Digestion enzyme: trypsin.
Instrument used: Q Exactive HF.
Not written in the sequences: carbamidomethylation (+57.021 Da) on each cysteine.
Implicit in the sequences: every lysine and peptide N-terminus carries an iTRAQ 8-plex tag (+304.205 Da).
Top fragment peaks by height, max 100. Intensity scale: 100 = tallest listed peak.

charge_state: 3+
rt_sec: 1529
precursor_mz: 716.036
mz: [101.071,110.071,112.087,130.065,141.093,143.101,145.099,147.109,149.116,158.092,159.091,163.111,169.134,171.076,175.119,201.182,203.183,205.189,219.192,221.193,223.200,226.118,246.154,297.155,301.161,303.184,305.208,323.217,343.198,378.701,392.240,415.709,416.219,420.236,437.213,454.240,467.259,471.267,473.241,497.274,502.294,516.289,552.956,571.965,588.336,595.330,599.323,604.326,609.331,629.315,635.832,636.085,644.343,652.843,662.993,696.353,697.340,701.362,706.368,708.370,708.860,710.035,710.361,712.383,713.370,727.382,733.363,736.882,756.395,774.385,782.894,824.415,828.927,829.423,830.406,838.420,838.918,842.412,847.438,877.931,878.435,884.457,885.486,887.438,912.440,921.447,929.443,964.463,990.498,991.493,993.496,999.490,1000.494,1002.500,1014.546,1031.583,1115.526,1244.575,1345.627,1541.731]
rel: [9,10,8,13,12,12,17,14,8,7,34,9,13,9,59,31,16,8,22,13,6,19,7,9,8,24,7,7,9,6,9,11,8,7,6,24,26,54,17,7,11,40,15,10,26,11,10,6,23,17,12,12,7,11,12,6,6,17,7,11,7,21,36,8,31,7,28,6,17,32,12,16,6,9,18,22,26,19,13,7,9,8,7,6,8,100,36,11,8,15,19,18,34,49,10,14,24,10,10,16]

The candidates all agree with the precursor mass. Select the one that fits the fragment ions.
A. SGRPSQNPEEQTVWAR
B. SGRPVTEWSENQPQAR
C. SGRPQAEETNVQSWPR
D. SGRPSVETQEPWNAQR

SGRPVTEWSENQPQAR, candidate B. Matching the b and y ions to the spectrum gives 8 for A, 20 for B, 5 for C and 6 for D.

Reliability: very strong, 99%
Assigned peaks: 101.071: imm(Q); 112.087: imm(R-NH3); 158.092: y1-NH3+; 159.091: imm(W); 175.119: y1+; 226.118: internal QP; 246.154: y2+; 297.155: internal PQA; 303.184: b3++; 343.198: b4-NH3++; 392.240: b1+; 454.240: y4-NH3+; 471.267: y4+; 516.289: b7++; 588.336: b3-NH3+; 599.323: y5+; 609.331: b8++; 644.343: b9-NH3++; 652.843: b9++; 696.353: y6-NH3+; 708.370: b10-H2O++; 708.860: b10-NH3++; 710.035: prec-H2O+++; 710.361: prec-NH3+++; 713.370: y6+; 774.385: b11++; 824.415: y7-H2O+; 829.423: b12-H2O++; 838.420: b12++; 838.918: b12++ isotope; 842.412: y7+; 877.931: y15++; 878.435: b13-NH3++; 929.443: y8+; 1014.546: b7-NH3+; 1031.583: b7+; 1115.526: y9+; 1244.575: y10+; 1345.627: y11+; 1541.731: y13+